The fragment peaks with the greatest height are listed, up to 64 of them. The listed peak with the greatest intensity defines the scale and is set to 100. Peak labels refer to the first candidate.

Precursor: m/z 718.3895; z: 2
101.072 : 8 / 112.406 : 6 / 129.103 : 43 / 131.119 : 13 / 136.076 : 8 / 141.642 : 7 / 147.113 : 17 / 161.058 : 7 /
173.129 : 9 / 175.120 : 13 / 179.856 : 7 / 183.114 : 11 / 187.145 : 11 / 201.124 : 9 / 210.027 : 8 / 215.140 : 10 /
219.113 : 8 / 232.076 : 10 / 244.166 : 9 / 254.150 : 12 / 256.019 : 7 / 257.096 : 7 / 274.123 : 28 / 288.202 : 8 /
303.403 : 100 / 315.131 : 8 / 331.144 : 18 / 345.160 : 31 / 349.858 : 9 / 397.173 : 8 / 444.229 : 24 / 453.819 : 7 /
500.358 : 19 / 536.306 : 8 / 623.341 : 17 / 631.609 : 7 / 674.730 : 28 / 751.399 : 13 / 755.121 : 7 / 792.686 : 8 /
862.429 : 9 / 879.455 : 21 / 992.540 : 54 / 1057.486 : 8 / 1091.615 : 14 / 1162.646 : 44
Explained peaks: {"147.113": "y1 +K", "536.306": "y5", "623.341": "y6 +S", "751.399": "y7 +Q", "879.455": "y8 +Q", "992.540": "y9 +I", "1091.615": "y10 +V", "1162.646": "y11 +A", "274.123": "b2 +IC[Carbamidomethyl]", "345.160": "b3 +A", "444.229": "b4 +V", "129.103": "y1-H2O", "862.429": "y8-NH3", "331.144": "int. C[Carbamidomethyl]AV", "101.072": "imm(Q)"}
Leading candidate: IC[Carbamidomethyl]AVIQQSSSSKK
Reliability: 0.90
Modified residues: carbamidomethylation on C2
Formula: C59H106N18O21S
Precursor error: +10.0 ppm
Bonds covered: 8 of 12
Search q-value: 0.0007
From protein: SD01848p (CPT2, Q8MQY1)
Protein positions: 684-696
Residues whose order the peaks leave open: I1-C2, S9-K12

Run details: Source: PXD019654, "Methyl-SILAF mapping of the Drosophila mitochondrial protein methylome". The sample was taken from Drosophila melanogaster. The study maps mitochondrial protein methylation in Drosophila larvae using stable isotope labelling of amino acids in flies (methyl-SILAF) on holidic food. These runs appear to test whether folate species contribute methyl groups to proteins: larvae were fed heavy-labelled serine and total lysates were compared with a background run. The protease here was trypsin. Fragmentation used: HCD.